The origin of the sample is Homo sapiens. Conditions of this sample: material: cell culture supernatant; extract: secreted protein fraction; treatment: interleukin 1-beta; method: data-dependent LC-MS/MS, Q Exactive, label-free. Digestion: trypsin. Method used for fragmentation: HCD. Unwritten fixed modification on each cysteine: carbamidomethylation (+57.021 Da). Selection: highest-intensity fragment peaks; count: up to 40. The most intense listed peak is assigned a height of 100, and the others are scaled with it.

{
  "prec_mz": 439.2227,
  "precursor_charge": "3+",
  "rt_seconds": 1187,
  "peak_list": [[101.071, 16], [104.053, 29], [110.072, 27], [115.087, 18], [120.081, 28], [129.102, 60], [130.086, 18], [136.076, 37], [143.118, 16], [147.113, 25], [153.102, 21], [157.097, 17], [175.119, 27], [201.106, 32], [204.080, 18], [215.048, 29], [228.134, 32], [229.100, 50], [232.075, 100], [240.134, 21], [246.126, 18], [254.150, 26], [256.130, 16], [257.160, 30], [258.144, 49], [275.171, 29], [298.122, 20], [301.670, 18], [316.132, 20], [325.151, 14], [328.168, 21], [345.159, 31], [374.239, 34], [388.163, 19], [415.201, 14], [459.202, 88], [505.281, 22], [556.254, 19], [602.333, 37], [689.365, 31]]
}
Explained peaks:
* 147.113 = y1 +K
* 275.171 = y2 +Q
* 374.239 = y3 +V
* 505.281 = y4 +M
* 602.333 = y5 +P
* 301.670 = y5++
* 689.365 = y6 +S
* 232.075 = b2 +AC
* 345.159 = b3 +L
* 459.202 = b4 +N
* 556.254 = b5 +P
* 129.102 = y1-H2O
* 130.086 = y1-NH3
* 257.160 = y2-H2O
* 258.144 = y2-NH3
* 204.080 = a2
* 201.106 = int PM-CO
* 228.134 = int LN
* 229.100 = int PM
* 256.130 = int PAS
* 298.122 = int SPM-H2O
* 316.132 = int SPM
* 328.168 = int PMV
* 388.163 = int CLN
* 415.201 = int SPMV
* 101.071 = immonium Q
* 104.053 = immonium M
Best hit: ACLNPASPMVQK (prob. 99%)
Formula: C55H94N16O17S2
Monoisotopic mass: 1314.6424 Da
Backbone bonds with an ion: 10 of 11
From protein: C-X-C motif chemokine 3 (CXCL3, P19876)
Protein positions: 84-95
Species: Homo sapiens
Measured neutral mass: 1314.646 Da
Order not shown by the fragments: A1-C2